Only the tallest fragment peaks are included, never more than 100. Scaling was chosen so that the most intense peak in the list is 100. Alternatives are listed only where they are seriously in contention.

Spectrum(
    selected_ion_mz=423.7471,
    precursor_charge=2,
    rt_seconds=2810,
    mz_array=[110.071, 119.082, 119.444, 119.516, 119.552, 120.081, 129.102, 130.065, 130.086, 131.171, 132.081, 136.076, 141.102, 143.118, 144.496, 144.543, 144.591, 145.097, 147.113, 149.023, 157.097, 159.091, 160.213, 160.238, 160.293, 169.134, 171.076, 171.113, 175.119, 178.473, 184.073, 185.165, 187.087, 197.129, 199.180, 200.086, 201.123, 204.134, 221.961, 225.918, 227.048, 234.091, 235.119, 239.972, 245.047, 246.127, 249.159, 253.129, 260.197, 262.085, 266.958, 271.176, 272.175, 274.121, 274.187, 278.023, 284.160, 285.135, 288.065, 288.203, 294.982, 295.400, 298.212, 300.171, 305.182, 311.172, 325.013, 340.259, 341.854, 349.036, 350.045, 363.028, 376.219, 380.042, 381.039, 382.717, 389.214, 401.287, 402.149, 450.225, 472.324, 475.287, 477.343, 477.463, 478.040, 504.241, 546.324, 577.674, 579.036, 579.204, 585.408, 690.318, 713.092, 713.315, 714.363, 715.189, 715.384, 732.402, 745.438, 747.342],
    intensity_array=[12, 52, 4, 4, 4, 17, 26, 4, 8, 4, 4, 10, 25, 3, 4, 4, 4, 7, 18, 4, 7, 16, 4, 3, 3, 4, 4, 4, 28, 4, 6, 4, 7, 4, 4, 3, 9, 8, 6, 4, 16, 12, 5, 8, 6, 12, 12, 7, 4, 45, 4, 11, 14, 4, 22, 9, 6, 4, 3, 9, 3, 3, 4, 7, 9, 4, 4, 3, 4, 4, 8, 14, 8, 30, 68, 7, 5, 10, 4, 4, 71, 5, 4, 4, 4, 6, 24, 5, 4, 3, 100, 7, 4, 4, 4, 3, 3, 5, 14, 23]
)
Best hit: TC[+57.0215]IAIIR - 0.99
Molecular formula: C36H67N11O10S
Theoretical neutral mass: 845.4793 Da
Precursor mass error: +0.4 ppm
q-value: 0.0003
Species: Phaffia rhodozyma
Measured neutral mass: 845.480 Da
Assigned peaks: 175.119 = y1; 234.091 = a2; 262.085 = b2; 271.176 = y2-NH3; 288.203 = y2; 298.212 = internal IAI; 401.287 = y3; 472.324 = y4; 585.408 = y5; 745.438 = y6

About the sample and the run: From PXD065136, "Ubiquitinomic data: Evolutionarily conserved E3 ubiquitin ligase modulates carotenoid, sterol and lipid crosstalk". Organism of origin: Phaffia rhodozyma. Proteins were extracted from 12 h cultures in urea buffer, alkylated with iodoacetamide, digested with trypsin and desalted on C18. K-ε-GG peptides were enriched by antibody. Analysis used nanoLC C18 on a Q Exactive HF-X in positive mode, DDA top20 with HCD. Experimental condition: strain: CBS 6938; material: cells; time: 12 h culture; extract: K-ε-GG ubiquitin remnant peptide enrichment. The protein sample was treated with trypsin for digestion. The mass spectrometer used was Q Exactive HF-X, with HCD as the fragmentation method.